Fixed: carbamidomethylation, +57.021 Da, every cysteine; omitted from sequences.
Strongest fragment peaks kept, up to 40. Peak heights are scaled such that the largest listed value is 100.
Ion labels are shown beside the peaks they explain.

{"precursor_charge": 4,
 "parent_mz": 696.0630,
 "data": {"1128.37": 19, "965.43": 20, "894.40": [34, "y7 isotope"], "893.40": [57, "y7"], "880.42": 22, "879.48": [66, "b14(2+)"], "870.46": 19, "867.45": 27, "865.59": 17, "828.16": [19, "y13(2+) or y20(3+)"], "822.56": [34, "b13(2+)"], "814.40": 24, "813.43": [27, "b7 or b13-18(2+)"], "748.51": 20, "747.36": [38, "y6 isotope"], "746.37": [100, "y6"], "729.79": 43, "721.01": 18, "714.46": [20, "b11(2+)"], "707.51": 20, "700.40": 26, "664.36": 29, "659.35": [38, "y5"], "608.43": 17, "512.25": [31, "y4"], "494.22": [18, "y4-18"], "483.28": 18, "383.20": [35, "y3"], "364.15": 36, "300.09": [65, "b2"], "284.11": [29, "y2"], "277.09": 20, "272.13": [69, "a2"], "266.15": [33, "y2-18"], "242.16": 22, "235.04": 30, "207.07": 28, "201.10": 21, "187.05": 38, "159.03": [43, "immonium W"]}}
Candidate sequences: {"LWMTSGHWQHYSENMFSFEVEK(+8)": 0.99}
Theoretical neutral mass: 2780.2243 Da
Precursor mass error: -0.5 ppm
Backbone bonds with an ion: 10 of 21
Species: Homo sapiens
Stretches of unproven order: L1-W2, M3-Y11, S12-E13, E21-K22

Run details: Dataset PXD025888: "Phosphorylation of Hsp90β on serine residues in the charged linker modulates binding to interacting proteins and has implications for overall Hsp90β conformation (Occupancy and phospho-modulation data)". Sample: Homo sapiens. Acquisition instrument: Orbitrap Fusion. Low-resolution MS/MS; allow 0.5 m/z on fragment masses.